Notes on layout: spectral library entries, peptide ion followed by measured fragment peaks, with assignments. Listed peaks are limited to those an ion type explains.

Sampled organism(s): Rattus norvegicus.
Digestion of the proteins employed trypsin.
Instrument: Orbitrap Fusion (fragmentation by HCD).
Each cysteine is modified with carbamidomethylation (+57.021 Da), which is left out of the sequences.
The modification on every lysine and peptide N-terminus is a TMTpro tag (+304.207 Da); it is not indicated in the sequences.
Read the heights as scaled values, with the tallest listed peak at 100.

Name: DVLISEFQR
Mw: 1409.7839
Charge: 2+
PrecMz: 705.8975
data:
- {mz: 120.081, height: 34, ion: "immonium F"}
- {mz: 157.108, height: 4, ion: "y1-H2O"}
- {mz: 158.092, height: 15, ion: "y1-NH3"}
- {mz: 175.119, height: 77, ion: "y1"}
- {mz: 286.151, height: 23, ion: "y2-NH3"}
- {mz: 303.177, height: 12, ion: "y2"}
- {mz: 305.214, height: 28, ion: "tag ion"}
- {mz: 364.150, height: 4, ion: "int SEF"}
- {mz: 420.241, height: 66, ion: "b1"}
- {mz: 433.219, height: 16, ion: "y3-NH3"}
- {mz: 450.246, height: 53, ion: "y3"}
- {mz: 491.314, height: 6, ion: "a2"}
- {mz: 519.310, height: 37, ion: "b2"}
- {mz: 579.288, height: 10, ion: "y4"}
- {mz: 604.398, height: 4, ion: "a3"}
- {mz: 632.393, height: 67, ion: "b3"}
- {mz: 649.292, height: 4, ion: "y5-NH3"}
- {mz: 666.320, height: 17, ion: "y5"}
- {mz: 696.893, height: 5, ion: "p-H2O^2+"}
- {mz: 717.484, height: 6, ion: "a4"}
- {mz: 745.477, height: 30, ion: "b4"}
- {mz: 779.404, height: 13, ion: "y6"}
- {mz: 814.499, height: 8, ion: "b5-H2O"}
- {mz: 832.508, height: 13, ion: "b5"}
- {mz: 892.488, height: 14, ion: "y7"}
- {mz: 933.557, height: 5, ion: "a6"}
- {mz: 943.540, height: 8, ion: "b6-H2O"}
- {mz: 961.549, height: 18, ion: "b6"}
- {mz: 991.556, height: 100, ion: "y8"}
Confidence in the match: secure

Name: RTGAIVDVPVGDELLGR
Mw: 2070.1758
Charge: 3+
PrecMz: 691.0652
data:
- {mz: 158.092, height: 3, ion: "y1-NH3"}
- {mz: 169.133, height: 12, ion: "int VP-CO"}
- {mz: 173.056, height: 1, ion: "int GD"}
- {mz: 175.119, height: 9, ion: "y1"}
- {mz: 197.128, height: 5, ion: "int VP"}
- {mz: 215.114, height: 2, ion: "y2-NH3"}
- {mz: 231.161, height: 1, ion: "b1^2+"}
- {mz: 232.140, height: 4, ion: "y2"}
- {mz: 302.098, height: 2, ion: "int GDE"}
- {mz: 305.214, height: 2, ion: "tag ion"}
- {mz: 328.186, height: 1, ion: "int IVD"}
- {mz: 328.198, height: 3, ion: "y3-NH3"}
- {mz: 337.201, height: 1, ion: "b4-NH3^2+"}
- {mz: 345.224, height: 3, ion: "y3"}
- {mz: 345.714, height: 3, ion: "b4^2+"}
- {mz: 369.177, height: 6, ion: "int PVGD"}
- {mz: 393.743, height: 1, ion: "b5-NH3^2+"}
- {mz: 402.256, height: 5, ion: "b5^2+"}
- {mz: 415.182, height: 2, ion: "int GDEL"}
- {mz: 451.790, height: 4, ion: "b6^2+"}
- {mz: 458.308, height: 9, ion: "y4"}
- {mz: 478.264, height: 7, ion: "y9^2+"}
- {mz: 498.219, height: 3, ion: "int PVGDE"}
- {mz: 500.299, height: 1, ion: "b7-H2O^2+"}
- {mz: 509.304, height: 100, ion: "b7^2+"}
- {mz: 558.838, height: 17, ion: "b8^2+"}
- {mz: 569.340, height: 2, ion: "y5-H2O"}
- {mz: 587.351, height: 23, ion: "y5"}
- {mz: 602.358, height: 2, ion: "b3-NH3"}
- {mz: 607.364, height: 4, ion: "b9^2+"}
- {mz: 611.302, height: 2, ion: "int PVGDEL"}
- {mz: 656.898, height: 3, ion: "b10^2+"}
- {mz: 673.395, height: 8, ion: "b4-NH3"}
- {mz: 702.377, height: 3, ion: "y6"}
- {mz: 742.923, height: 7, ion: "b12^2+"}
- {mz: 759.399, height: 22, ion: "y7"}
- {mz: 775.509, height: 3, ion: "a5"}
- {mz: 786.478, height: 4, ion: "b5-NH3"}
- {mz: 803.505, height: 3, ion: "b5"}
- {mz: 807.444, height: 4, ion: "b13^2+"}
- {mz: 858.467, height: 13, ion: "y8"}
- {mz: 874.581, height: 1, ion: "a6"}
- {mz: 902.575, height: 1, ion: "b6"}
- {mz: 937.509, height: 2, ion: "y9-H2O"}
- {mz: 955.520, height: 41, ion: "y9"}
- {mz: 1000.574, height: 4, ion: "b7-NH3"}
- {mz: 1017.600, height: 27, ion: "b7"}
- {mz: 1054.588, height: 16, ion: "y10"}
- {mz: 1116.668, height: 4, ion: "b8"}
- {mz: 1169.614, height: 5, ion: "y11"}
- {mz: 1268.685, height: 2, ion: "y12"}
- {mz: 1610.870, height: 1, ion: "y16"}
Confidence in the match: secure

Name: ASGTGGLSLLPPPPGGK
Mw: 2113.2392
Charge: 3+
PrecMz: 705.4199
data:
- {mz: 155.081, height: 2, ion: "int PG"}
- {mz: 167.118, height: 9, ion: "int PP-CO"}
- {mz: 173.128, height: 2, ion: "int LS-CO"}
- {mz: 183.113, height: 5, ion: "int LS-H2O"}
- {mz: 195.112, height: 13, ion: "int PP"}
- {mz: 201.123, height: 3, ion: "int LS"}
- {mz: 252.134, height: 2, ion: "int PPG"}
- {mz: 305.214, height: 7, ion: "tag ion"}
- {mz: 331.711, height: 45, ion: "y4^2+"}
- {mz: 348.256, height: 3, ion: "a1"}
- {mz: 376.251, height: 15, ion: "b1"}
- {mz: 380.237, height: 100, ion: "y5^2+"}
- {mz: 428.764, height: 43, ion: "y6^2+"}
- {mz: 451.319, height: 10, ion: "y1"}
- {mz: 463.283, height: 6, ion: "b2"}
- {mz: 477.290, height: 39, ion: "y7^2+"}
- {mz: 508.341, height: 7, ion: "y2"}
- {mz: 520.304, height: 5, ion: "b3"}
- {mz: 565.362, height: 21, ion: "y3"}
- {mz: 593.357, height: 1, ion: "a4"}
- {mz: 603.342, height: 3, ion: "b4-H2O"}
- {mz: 621.352, height: 15, ion: "b4"}
- {mz: 662.415, height: 50, ion: "y4"}
- {mz: 678.373, height: 9, ion: "b5"}
- {mz: 717.383, height: 2, ion: "b6-H2O"}
- {mz: 735.395, height: 39, ion: "b6"}
- {mz: 759.467, height: 73, ion: "y5"}
- {mz: 820.484, height: 5, ion: "a7"}
- {mz: 848.478, height: 17, ion: "b7"}
- {mz: 856.520, height: 29, ion: "y6"}
- {mz: 907.515, height: 3, ion: "a8"}
- {mz: 917.499, height: 38, ion: "b8-H2O"}
- {mz: 935.510, height: 36, ion: "b8"}
- {mz: 953.572, height: 21, ion: "y7"}
- {mz: 1020.599, height: 5, ion: "a9"}
- {mz: 1030.583, height: 12, ion: "b9-H2O"}
- {mz: 1048.594, height: 18, ion: "b9"}
- {mz: 1133.684, height: 2, ion: "a10"}
- {mz: 1161.678, height: 10, ion: "b10"}
Confidence in the match: secure